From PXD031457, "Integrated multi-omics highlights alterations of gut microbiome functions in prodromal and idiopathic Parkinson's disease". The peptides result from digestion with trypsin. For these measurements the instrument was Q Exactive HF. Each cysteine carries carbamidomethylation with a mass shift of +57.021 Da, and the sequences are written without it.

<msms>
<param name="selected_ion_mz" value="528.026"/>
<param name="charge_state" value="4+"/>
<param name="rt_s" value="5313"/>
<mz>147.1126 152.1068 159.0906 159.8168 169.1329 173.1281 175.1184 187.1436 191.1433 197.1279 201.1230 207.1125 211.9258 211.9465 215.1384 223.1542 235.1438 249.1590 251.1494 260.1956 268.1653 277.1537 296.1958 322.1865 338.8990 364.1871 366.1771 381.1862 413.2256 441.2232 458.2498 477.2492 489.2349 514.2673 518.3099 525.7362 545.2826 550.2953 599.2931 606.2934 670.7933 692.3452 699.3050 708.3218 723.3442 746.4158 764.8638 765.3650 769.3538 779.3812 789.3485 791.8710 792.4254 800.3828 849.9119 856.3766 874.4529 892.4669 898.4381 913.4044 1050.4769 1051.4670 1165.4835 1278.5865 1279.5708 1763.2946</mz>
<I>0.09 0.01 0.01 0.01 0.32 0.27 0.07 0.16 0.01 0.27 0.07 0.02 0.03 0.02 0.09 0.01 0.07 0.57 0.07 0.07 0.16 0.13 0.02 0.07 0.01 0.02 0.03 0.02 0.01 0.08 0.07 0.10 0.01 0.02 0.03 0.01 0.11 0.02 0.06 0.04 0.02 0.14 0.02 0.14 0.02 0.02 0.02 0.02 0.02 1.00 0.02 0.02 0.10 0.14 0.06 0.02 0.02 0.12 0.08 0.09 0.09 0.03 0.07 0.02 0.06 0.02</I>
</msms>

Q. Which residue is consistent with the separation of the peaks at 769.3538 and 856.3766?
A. Delta = 87.0228; match: serine (S) (residue mass 87.0320).

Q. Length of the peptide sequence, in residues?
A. 19 amino acid residues.

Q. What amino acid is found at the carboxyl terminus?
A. Residue: lysine (K).

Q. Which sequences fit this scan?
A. ITVPVALHLDHGSYEGCLK
Confidence in the match: 99%

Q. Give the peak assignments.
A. 197.1279 b2-H2O; 187.1436 a2; 268.1653 int. PVA; 708.3218 y12++; 800.3828 y14++; 477.2492 y4; 913.4044 y8; 147.1126 y1; 1050.4769 y9; 215.1384 b2; 898.4381 y16++; 322.1865 int. ALH; 1165.4835 y10; 260.1956 y2; 849.9119 y15++; 599.2931 y16+++; 606.2934 y5; 518.3099 int. PVALH; 366.1771 int. HLD; 856.3766 y7; 765.3650 y13++ 13C; 764.8638 y13++; 791.8710 y14-NH3++; 769.3538 y6; 296.1958 b3-H2O; 1278.5865 y11; 699.3050 y12-H2O++; 525.7362 y9++

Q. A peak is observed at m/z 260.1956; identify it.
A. The m/z 260.1956 peak is y2, meaning the last 2 residues (LK), charge 1+.

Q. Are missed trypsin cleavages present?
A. The peptide contains none.

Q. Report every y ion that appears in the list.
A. y1, y2, y4, y5, y6, y7, y8, y9, y10, y11, y12, y13, y14, y15 and y16.